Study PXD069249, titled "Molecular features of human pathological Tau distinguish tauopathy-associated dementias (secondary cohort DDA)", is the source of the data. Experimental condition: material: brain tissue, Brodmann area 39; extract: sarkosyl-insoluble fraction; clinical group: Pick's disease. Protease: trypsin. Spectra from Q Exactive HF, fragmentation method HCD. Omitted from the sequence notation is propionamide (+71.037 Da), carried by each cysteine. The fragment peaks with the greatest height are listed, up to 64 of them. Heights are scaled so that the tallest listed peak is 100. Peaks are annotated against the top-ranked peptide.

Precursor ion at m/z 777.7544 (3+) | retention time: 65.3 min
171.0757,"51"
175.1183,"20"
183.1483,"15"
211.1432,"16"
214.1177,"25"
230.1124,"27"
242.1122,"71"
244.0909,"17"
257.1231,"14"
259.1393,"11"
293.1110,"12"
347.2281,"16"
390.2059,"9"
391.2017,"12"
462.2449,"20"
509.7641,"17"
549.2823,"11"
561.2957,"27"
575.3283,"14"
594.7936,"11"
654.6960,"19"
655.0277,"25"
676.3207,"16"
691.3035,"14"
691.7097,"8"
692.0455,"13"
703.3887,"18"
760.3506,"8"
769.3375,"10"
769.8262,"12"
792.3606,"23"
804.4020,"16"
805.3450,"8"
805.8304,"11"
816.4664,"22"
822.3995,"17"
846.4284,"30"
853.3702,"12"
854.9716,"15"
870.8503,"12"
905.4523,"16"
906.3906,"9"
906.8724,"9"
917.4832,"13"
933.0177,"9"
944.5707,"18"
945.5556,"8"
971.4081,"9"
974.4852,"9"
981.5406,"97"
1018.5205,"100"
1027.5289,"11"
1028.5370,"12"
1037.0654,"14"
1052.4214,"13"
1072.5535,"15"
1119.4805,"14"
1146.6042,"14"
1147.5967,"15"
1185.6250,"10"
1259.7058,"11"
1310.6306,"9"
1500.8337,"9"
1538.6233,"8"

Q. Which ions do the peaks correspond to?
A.
mz,ion
347.23,y3 +SLK
549.28,y5 +SD
822.40,y7 +CV
1018.52,y9 +PV
509.76,y9++
1146.60,y10 +K
1259.71,y11 +L
1500.83,y13 +LQ
854.97,y15++ +HA
933.02,y17++ +GV
981.54,y18++ +P
171.08,b2 +(ac)-AG
242.11,b3 +A
1072.55,b11
1185.63,b12 +L
1037.07,y19-NH3++
1027.53,b20-H2O++
214.12,a3
257.12,GAQ internal
462.24,PGVHA internal
575.33,PGVHAL internal

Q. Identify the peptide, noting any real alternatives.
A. (ac)-AGAQPGVHALQLKPVCVSDSLK
Assignment confidence: near certain, 99%
Other possibilities: n/a

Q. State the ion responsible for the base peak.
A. m/z 1018.5205, ion y9, the last 9 residues (PVCVSDSLK), charge 1+.

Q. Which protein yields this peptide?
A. 1-phosphatidylinositol 4,5-bisphosphate phosphodiesterase beta-1 (PLCB1, Q9NQ66), residues 2 to 23.

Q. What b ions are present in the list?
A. b2, b3, b11 and b12.

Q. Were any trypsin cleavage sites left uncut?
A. It has none.